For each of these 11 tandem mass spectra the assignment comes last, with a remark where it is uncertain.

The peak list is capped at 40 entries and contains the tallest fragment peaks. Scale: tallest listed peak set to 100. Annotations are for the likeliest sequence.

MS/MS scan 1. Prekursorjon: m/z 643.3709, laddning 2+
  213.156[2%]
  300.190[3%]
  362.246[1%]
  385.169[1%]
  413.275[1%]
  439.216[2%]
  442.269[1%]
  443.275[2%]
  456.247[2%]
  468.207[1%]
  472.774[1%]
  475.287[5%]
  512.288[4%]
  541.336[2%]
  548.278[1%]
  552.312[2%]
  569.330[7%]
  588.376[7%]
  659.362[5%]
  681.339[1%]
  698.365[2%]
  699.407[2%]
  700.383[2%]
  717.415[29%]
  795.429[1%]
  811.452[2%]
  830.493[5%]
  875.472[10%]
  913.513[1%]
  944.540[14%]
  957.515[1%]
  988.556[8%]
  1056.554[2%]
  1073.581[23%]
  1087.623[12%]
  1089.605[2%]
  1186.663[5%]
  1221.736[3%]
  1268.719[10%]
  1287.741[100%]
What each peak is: [(213.156, "b(2)"), (439.216, "b(4)-NH3"), (442.269, "int(LNK[hydroxyisobutyryl])"), (456.247, "b(4)"), (472.774, "y(7)++"), (475.287, "y(3)"), (541.336, "a(5)"), (569.330, "b(5)"), (588.376, "y(4)"), (681.339, "b(6)-NH3"), (698.365, "b(6)"), (699.407, "y(5)-H2O"), (700.383, "y(5)-NH3"), (717.415, "y(5)"), (811.452, "b(7)"), (830.493, "y(6)"), (944.540, "y(7)"), (1056.554, "y(8)-NH3"), (1073.581, "y(8)"), (1186.663, "y(9)")]
Possible sequences:
- VLENIELNK[hydroxyisobutyryl]K	0.85
Monoisotopic mass: 1284.7289 Da
From protein: Eukaryotic translation initiation factor 3 subunit L (Eif3l, Q8QZY1)
Measured neutral mass: 1284.727 Da

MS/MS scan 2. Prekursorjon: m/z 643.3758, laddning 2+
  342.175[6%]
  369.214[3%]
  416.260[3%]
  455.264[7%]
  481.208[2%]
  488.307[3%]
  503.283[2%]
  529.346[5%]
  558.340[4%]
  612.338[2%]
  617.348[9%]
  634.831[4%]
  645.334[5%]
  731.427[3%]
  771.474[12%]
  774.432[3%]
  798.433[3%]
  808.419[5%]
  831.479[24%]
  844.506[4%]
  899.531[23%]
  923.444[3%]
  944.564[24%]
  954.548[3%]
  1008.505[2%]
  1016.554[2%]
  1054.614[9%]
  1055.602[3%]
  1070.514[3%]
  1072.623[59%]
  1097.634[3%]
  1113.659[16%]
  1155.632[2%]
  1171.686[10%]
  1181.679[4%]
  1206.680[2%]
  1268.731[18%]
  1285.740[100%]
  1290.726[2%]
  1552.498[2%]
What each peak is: [(342.175, "b(3)"), (455.264, "b(4)"), (488.307, "y(4)"), (617.348, "y(5)"), (798.433, "b(6)"), (831.479, "y(6)"), (944.564, "y(7)"), (1054.614, "y(8)-H2O"), (1055.602, "y(8)-NH3"), (1072.623, "y(8)"), (1171.686, "y(9)"), (1285.740, "prec")]
Possible sequences:
- NVQIK[hydroxyisobutyryl]EDLIK	0.90
Monoisotopic mass: 1284.7289 Da
From protein: Myomegalin (Pde4dip, Q80YT7)
Measured neutral mass: 1284.737 Da

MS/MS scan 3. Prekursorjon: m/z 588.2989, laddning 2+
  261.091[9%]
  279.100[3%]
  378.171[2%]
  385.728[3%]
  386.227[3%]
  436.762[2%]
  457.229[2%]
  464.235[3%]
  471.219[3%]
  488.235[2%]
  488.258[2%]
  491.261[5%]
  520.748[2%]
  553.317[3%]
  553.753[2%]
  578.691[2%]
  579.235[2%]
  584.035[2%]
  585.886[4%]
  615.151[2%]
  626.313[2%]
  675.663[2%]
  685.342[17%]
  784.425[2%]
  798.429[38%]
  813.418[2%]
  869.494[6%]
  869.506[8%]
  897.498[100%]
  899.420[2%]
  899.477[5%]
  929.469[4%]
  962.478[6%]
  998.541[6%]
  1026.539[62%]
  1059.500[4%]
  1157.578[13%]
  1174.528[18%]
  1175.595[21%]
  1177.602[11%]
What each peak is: [(261.091, "y(2)-H2O"), (279.100, "y(2)"), (378.171, "y(3)"), (471.219, "b(4)"), (491.261, "y(4)"), (685.342, "b(5)"), (798.429, "b(6)"), (813.418, "int(PC[Carbamidomethyl]K[hydroxyisobutyryl]IVE)"), (869.506, "a(7)"), (897.498, "b(7)"), (962.478, "y(7)"), (998.541, "a(8)"), (1026.539, "b(8)"), (1175.595, "prec")]
Possible sequences:
- GRPC[Carbamidomethyl]K[hydroxyisobutyryl]IVEM	0.90
Monoisotopic mass: 1174.5838 Da
Measured neutral mass: 1174.583 Da

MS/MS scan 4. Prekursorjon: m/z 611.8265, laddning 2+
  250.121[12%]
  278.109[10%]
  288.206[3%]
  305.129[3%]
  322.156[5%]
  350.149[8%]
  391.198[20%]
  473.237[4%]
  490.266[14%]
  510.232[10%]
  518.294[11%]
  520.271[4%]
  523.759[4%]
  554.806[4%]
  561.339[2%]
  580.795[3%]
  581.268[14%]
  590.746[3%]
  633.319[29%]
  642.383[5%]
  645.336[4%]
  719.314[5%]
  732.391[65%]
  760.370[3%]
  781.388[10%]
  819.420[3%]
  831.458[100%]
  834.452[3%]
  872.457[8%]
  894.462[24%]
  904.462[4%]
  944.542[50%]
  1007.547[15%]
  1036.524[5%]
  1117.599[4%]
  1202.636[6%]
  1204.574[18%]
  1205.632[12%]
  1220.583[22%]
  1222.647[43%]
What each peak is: none made
Possible sequences: no reliable match
Measured neutral mass: 1221.638 Da

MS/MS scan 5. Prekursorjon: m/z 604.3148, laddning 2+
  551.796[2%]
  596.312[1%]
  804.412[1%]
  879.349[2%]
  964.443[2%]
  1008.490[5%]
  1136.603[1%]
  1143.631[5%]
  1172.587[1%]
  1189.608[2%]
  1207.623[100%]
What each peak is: [(1008.490, "y(7)"), (1136.603, "y(8)"), (1207.623, "prec")]
Possible sequences:
- AKEELEK[hydroxyisobutyryl]M[Oxidation]K	0.30
- AKEELEKM[Oxidation]K[hydroxyisobutyryl]	0.05
Measured neutral mass: 1206.615 Da

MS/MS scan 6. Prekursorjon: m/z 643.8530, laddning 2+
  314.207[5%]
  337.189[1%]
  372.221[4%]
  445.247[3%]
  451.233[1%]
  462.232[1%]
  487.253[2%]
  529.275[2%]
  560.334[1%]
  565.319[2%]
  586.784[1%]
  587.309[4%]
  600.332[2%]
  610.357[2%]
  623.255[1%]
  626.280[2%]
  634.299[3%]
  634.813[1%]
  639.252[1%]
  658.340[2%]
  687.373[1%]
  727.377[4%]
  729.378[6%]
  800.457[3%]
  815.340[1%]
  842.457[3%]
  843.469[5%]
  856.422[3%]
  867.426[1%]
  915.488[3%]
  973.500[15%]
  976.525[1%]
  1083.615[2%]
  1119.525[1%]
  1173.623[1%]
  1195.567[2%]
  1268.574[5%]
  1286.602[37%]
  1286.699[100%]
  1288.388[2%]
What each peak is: [(314.207, "b(2)"), (372.221, "y(3)"), (445.247, "b(3)"), (487.253, "y(4)"), (587.309, "y(9)++"), (600.332, "y(5)"), (687.373, "b(5)"), (729.378, "y(6)"), (800.457, "b(6)"), (842.457, "y(7)"), (915.488, "b(7)"), (973.500, "y(8)"), (1173.623, "y(9)"), (1286.699, "prec")]
Possible sequences:
- IK[Lactyl]MLEIDPQK	0.90
Monoisotopic mass: 1285.6952 Da
From protein: Acetyl-CoA acetyltransferase, mitochondrial (Acat1, Q8QZT1)
Measured neutral mass: 1285.691 Da

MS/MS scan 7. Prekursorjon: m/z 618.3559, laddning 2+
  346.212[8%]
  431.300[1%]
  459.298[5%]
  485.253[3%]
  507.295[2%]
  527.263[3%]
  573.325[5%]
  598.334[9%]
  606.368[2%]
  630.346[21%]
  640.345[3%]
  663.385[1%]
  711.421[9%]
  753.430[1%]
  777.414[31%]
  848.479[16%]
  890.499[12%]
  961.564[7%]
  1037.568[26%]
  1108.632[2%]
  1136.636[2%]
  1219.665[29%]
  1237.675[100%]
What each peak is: [(346.212, "b(3)"), (431.300, "a(4)"), (459.298, "b(4)"), (507.295, "int(VFIF)"), (573.325, "y(4)"), (606.368, "b(5)"), (630.346, "y(5)"), (663.385, "b(6)"), (777.414, "y(6)"), (890.499, "y(7)"), (1037.568, "y(8)"), (1136.636, "y(9)")]
Possible sequences:
- VVFIFGPDK[hydroxyisobutyryl]K	0.85
Monoisotopic mass: 1234.6962 Da
From protein: Peroxiredoxin-6 (Prdx6, O08709)
Measured neutral mass: 1234.697 Da

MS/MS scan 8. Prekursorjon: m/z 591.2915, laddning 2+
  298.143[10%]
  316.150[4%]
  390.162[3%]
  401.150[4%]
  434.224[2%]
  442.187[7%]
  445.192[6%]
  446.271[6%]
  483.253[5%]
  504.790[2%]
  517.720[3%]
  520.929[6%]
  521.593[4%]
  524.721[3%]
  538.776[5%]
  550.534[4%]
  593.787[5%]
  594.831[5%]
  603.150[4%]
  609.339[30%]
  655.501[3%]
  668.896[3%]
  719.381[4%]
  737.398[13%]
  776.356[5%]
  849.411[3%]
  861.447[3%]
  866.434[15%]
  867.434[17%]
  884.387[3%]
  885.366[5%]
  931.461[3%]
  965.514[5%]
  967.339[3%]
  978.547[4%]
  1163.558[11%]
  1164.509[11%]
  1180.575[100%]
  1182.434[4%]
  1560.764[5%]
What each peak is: [(298.143, "b(3)-H2O"), (316.150, "b(3)"), (445.192, "b(4)"), (446.271, "y(3)"), (483.253, "y(7)++"), (609.339, "y(4)"), (737.398, "y(5)"), (849.411, "y(6)-NH3"), (866.434, "y(6)"), (965.514, "y(7)")]
Possible sequences:
- DTVEQYK[hydroxyisobutyryl]GR	0.85
Monoisotopic mass: 1180.5724 Da
From protein: Unconventional myosin-Id (Myo1d, Q5SYD0)
Measured neutral mass: 1180.568 Da

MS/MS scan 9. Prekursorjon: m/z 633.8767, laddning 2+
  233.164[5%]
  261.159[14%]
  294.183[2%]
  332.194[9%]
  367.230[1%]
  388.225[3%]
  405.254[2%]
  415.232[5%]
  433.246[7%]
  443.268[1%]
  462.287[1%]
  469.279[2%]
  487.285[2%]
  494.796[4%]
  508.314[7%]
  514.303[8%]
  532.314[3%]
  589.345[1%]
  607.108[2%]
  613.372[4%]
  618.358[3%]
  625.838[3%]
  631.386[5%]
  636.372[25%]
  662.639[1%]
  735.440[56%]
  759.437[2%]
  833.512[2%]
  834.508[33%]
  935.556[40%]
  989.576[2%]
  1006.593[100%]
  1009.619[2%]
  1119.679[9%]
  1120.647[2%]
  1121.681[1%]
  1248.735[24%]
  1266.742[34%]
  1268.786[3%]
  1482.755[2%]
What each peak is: [(233.164, "a(2)"), (261.159, "b(2)"), (294.183, "y(2)"), (332.194, "b(3)"), (415.232, "b(4)-H2O"), (433.246, "b(4)"), (487.285, "b(8)++"), (494.796, "y(8)-H2O++"), (508.314, "y(3)"), (514.303, "b(5)-H2O"), (532.314, "b(5)"), (613.372, "b(6)-H2O"), (618.358, "y(4)-H2O"), (631.386, "b(6)"), (636.372, "y(4)"), (735.440, "y(5)"), (759.437, "b(7)"), (834.508, "y(6)"), (935.556, "y(7)"), (989.576, "y(8)-NH3"), (1006.593, "y(8)"), (1119.679, "y(9)"), (1120.647, "b(9)"), (1266.742, "prec")]
Possible sequences:
- FLATVVQK[hydroxyisobutyryl]FK	0.90
Monoisotopic mass: 1265.7384 Da
From protein: Ferric-chelate reductase 1 (FRRS1, Q8K385)
Measured neutral mass: 1265.739 Da

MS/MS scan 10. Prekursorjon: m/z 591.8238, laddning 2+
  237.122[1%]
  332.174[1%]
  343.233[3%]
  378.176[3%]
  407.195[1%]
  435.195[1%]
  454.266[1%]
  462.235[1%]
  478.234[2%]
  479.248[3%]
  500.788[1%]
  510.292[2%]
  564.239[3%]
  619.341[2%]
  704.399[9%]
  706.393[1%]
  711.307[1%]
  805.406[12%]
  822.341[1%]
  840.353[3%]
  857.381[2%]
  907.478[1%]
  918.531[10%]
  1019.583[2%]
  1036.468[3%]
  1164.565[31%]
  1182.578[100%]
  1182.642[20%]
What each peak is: [(237.122, "a(2)"), (407.195, "y(3)"), (478.234, "y(4)"), (479.248, "b(3)"), (510.292, "y(8)++"), (704.399, "y(6)"), (918.531, "y(7)"), (1019.583, "y(8)"), (1182.642, "prec")]
Possible sequences:
- YTK[hydroxyisobutyryl]IIAMEK	0.40
Measured neutral mass: 1181.633 Da

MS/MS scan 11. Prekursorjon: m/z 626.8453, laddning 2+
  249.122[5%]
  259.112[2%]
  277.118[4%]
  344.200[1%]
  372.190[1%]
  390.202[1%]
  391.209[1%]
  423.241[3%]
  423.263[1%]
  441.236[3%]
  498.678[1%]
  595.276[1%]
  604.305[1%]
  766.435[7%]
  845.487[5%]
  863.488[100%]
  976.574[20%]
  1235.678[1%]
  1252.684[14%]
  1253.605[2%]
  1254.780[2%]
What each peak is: [(249.122, "a(2)"), (277.118, "b(2)"), (372.190, "b(3)-H2O"), (390.202, "b(3)"), (423.241, "y(6)-H2O++"), (423.263, "y(3)"), (441.236, "int(PK[hydroxyisobutyryl]E)"), (766.435, "y(5)"), (863.488, "y(6)"), (976.574, "y(7)"), (1252.684, "prec")]
Possible sequences:
- EFLPK[hydroxyisobutyryl]EYIK	0.90
Monoisotopic mass: 1251.6751 Da
From protein: Talin-2 (Tln2, Q71LX4)
Measured neutral mass: 1251.676 Da

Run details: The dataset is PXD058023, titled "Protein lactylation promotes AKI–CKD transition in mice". Derived from Mus musculus. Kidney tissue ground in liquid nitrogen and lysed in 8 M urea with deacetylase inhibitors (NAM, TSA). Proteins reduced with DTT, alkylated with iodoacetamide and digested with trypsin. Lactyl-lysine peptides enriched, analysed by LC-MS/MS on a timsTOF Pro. The enzyme used for digestion was trypsin. The mass spectrometer used for acquisition was timsTOF Pro. Multiply charged fragments may be listed at their singly charged m/z, since the data were charge-deconvoluted.